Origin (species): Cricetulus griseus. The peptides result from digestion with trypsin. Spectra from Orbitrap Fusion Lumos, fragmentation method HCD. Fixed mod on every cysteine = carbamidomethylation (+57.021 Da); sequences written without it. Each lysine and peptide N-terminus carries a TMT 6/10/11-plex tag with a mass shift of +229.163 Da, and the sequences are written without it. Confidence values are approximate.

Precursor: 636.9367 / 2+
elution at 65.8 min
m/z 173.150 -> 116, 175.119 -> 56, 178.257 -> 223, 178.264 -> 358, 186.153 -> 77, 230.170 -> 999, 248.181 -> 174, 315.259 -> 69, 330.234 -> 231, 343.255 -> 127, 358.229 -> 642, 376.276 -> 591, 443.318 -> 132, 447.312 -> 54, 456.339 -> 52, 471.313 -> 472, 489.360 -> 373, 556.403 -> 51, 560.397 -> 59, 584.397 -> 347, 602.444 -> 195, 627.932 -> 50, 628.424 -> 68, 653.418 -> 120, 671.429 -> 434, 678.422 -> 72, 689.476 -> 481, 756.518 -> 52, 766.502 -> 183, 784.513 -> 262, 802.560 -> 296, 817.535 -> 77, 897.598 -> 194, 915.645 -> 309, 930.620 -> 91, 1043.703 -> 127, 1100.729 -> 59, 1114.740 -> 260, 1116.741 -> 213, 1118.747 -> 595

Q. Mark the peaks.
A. 376.28 [y1] | 489.36 [y2] | 602.44 [y3] | 689.48 [y4] | 802.56 [y5] | 915.65 [y6] | 358.23 [b1] | 471.31 [b2] | 584.40 [b3] | 671.43 [b4] | 784.51 [b5] | 897.60 [b6] | 653.42 [b4-H2O] | 766.50 [b5-H2O] | 330.23 [a1] | 443.32 [a2] | 556.40 [a3] | 756.52 [a5] | 627.93 [precursor-H2O(2+)] | 628.42 [precursor-NH3(2+)] | 230.17 [whole tag]

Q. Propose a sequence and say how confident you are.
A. QLLSIIK (confidence 98%)

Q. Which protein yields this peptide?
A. Nucleolar protein 11 isoform X5 (Nol11, A0A9J7GB79), residues 408 to 414.

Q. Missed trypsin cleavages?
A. There are none.

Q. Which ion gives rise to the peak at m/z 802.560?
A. The peak at m/z 802.560 is y5: the last 5 residues (LSIIK), charge 1+.